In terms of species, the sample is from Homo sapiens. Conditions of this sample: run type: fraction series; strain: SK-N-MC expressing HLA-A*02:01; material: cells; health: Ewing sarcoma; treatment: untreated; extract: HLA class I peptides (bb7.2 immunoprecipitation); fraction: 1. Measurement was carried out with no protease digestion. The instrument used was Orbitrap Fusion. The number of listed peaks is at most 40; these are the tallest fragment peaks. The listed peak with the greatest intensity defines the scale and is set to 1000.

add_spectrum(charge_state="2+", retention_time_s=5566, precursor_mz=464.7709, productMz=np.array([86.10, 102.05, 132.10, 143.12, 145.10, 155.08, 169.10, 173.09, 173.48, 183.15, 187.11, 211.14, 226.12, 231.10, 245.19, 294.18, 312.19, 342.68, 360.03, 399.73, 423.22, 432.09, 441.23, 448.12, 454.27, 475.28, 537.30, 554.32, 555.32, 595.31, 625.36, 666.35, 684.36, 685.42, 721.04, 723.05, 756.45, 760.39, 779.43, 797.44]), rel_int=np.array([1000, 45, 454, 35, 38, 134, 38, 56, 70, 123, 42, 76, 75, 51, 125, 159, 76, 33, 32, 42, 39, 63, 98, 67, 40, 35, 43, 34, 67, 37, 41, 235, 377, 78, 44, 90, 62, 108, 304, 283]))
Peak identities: 132.10 -> y1+; 245.19 -> y2+; 475.28 -> y4+; 685.42 -> y6+; 756.45 -> y7+; 173.09 -> b2+; 454.27 -> b5+; 555.32 -> b6+; 684.36 -> b7+; 797.44 -> b8+; 155.08 -> b2-H2O+; 226.12 -> b3-H2O+; 537.30 -> b6-H2O+; 666.35 -> b7-H2O+; 779.43 -> b8-H2O+; 145.10 -> a2+; 169.10 -> int. AP; 183.15 -> int. PL-CO; 211.14 -> int. PL; 231.10 -> int. TE; 294.18 -> int. PLT-H2O; 312.19 -> int. PLT; 441.23 -> int. PLTE; 554.32 -> int. PLTEL; 86.10 -> imm(L/I); 102.05 -> imm(E)
Possible sequences:
  ATAPLTELL | 99%
Chemical formula: C42H73N9O14; Calculated mass: 927.5277 Da; Precursor mass error: -0.5 ppm; Share of listed intensity explained: 85%; Bond coverage: 6 of 8; Stretches of unproven order: A1-T2, P4-L5